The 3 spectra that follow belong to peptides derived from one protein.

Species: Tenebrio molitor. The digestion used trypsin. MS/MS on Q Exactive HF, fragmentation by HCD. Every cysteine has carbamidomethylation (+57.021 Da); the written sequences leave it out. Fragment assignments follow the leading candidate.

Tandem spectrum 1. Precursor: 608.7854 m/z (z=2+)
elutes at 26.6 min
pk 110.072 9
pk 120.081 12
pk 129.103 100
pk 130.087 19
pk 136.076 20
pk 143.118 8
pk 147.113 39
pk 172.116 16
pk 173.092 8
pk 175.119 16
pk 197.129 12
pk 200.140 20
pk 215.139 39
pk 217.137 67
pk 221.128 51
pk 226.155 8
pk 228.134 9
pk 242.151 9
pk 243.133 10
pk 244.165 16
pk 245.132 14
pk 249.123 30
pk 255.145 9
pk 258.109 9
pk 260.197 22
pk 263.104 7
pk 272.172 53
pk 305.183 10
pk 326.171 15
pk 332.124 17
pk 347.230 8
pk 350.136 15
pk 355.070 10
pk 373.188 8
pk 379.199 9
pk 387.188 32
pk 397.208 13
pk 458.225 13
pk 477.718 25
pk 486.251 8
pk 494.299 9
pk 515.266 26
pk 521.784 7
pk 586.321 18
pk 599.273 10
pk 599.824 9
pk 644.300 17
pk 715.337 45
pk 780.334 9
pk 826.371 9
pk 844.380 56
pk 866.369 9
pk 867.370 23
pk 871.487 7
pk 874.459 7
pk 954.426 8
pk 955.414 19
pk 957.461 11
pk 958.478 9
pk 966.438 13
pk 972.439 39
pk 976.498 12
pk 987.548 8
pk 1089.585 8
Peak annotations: 175.119 y1, 272.172 y2, 644.300 y5, 715.337 y6, 844.380 y7, 972.439 y8, 245.132 b2, 373.188 b3, 255.145 y2-NH3, 826.371 y7-H2O, 954.426 y8-H2O, 955.414 y8-NH3, 477.718 y8-H2O²⁺, 217.137 a2
Sequences that fit: {"MLQEAENEPR": 0.99}

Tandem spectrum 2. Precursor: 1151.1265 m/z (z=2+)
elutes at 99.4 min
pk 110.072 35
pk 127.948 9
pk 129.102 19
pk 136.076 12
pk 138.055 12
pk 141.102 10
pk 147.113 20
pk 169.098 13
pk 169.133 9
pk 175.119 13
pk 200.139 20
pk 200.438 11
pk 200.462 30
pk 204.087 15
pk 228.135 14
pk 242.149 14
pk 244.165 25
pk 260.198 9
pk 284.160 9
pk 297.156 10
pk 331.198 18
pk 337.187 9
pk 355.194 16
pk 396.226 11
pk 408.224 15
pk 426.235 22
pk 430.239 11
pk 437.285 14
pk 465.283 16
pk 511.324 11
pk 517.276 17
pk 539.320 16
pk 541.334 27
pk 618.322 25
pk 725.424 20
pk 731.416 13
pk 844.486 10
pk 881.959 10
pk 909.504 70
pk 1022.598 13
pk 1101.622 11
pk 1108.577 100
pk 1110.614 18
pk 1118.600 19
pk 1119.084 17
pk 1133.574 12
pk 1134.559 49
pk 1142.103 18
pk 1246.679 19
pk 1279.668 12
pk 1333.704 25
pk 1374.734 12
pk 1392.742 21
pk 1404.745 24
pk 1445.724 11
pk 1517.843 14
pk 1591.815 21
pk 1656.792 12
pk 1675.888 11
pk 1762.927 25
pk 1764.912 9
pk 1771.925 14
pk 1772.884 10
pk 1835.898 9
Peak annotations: 147.113 y1, 244.165 y2, 331.198 y3, 541.334 y5, 725.424 y7, 909.504 y9, 1022.598 y10, 1246.679 y12, 1333.704 y13, 1404.745 y14, 1517.843 y15, 1675.888 y17, 1762.927 y18, 881.959 y18²⁺, 169.098 b2, 355.194 b4, 426.235 b5, 539.320 b6, 1279.668 b14, 1392.742 b15, 129.102 y1-H2O, 337.187 b4-H2O, 408.224 b5-H2O, 1374.734 b15-H2O, 141.102 a2, 511.324 a6, 1142.103 parent-H2O²⁺, 284.160 int PVS, 110.072 H immonium
Sequences that fit: {"APVSAISSALASHSLPSPSPLSPK": 0.99}

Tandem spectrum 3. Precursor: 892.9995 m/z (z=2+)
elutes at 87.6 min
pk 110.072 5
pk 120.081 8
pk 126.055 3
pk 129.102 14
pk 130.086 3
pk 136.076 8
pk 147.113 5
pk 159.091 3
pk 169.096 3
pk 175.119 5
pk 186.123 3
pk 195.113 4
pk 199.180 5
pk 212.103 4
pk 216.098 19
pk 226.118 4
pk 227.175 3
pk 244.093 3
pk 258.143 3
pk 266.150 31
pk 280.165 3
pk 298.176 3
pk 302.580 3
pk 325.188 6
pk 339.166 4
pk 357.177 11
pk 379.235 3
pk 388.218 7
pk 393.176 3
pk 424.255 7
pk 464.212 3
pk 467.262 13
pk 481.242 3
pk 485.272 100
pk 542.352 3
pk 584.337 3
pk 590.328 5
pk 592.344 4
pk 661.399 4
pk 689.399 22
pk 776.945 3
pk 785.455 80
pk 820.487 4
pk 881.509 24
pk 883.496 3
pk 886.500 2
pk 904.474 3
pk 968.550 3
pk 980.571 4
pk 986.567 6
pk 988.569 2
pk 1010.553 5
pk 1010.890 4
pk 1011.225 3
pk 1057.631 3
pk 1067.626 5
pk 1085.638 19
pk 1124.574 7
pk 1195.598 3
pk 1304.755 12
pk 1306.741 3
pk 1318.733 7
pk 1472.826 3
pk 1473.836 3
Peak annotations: 147.113 y1, 388.218 y4, 485.272 y5, 584.337 y6, 881.509 y9, 980.571 y10, 1304.755 y13, 1472.826 y15, 785.455 y16²⁺, 216.098 b2, 481.242 b5, 904.474 b9, 129.102 y1-H2O, 130.086 y1-NH3, 467.262 y5-H2O, 776.945 y16-NH3²⁺, 393.176 b4-NH3, 464.212 b5-NH3, 169.096 int PA, 195.113 int PP, 212.103 int NP, 266.150 int PPA, 280.165 int PVT-H2O, 298.176 int PVT, 325.188 int PNL, 339.166 int PPGS, 424.255 int PNLV, 590.328 int PPAPNL, 592.344 int PAPNLV, 1473.836 y15+i
Sequences that fit: {"TNPPAPNLVPVTVPPGSK": 0.99}

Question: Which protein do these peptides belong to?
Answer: LIM zinc-binding domain-containing protein (GEV33_005119, A0A8J6LFU2).

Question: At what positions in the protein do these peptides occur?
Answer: MLQEAENEPR (121-130), TNPPAPNLVPVTVPPGSK (242-259), APVSAISSALASHSLPSPSPLSPK (260-283).

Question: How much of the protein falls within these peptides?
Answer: Coverage by residue: 52 of 1165 (4%).